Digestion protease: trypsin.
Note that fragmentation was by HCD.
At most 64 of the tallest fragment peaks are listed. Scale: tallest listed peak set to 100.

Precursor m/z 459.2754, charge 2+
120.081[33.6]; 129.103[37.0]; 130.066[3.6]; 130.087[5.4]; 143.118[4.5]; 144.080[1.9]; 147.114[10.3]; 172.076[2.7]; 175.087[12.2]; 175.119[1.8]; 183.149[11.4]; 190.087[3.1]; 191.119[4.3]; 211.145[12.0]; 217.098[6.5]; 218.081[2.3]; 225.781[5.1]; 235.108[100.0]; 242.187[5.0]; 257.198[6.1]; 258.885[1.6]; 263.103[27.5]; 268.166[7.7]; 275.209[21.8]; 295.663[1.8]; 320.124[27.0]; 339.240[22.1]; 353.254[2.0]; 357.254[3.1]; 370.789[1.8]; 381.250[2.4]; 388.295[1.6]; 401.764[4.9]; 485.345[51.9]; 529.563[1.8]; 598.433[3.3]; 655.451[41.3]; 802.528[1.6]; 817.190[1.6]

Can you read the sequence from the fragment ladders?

Precursor m/z 459.2754, charge 2+, neutral mass 916.536 Da.

In the y series, reading runs from the C-terminus and begins at water plus a proton (19.018):
y1 147.114: +128.096 = K
y2 275.209: +128.095 = K
y3 388.295: +113.086 = L/I
y4 485.345: +97.050 = P
y5 598.433: +113.088 = L/I
y6 655.451: +57.018 = G
y7 802.528: +147.077 = F
Last y -> MH+ (whole peptide): 115.02 = D

Series: b; read from: N-terminus; start: a proton (1.007):
b2 263.103: +262.096 = a mass that would fit D + F, or M + M
b3 320.124: +57.021 = G

This spectrum was matched to DFGLPLKK, which has a computed mass of 916.538 Da. The ladders do not distinguish L from I.

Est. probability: 0.99
Annotated peaks: 120.081 = imm. F; 129.103 = y1-H2O; 130.087 = y1-NH3; 147.114 = y1; 183.149 = internal-LP-CO; 211.145 = internal-LP; 235.108 = a2; 242.187 = internal-LK; 257.198 = y2-H2O; 263.103 = b2; 268.166 = internal-GLP; 275.209 = y2; 320.124 = b3; 339.240 = internal-PLK; 381.250 = internal-GLPL; 388.295 = y3; 401.764 = y7++; 485.345 = y4; 598.433 = y5; 655.451 = y6; 802.528 = y7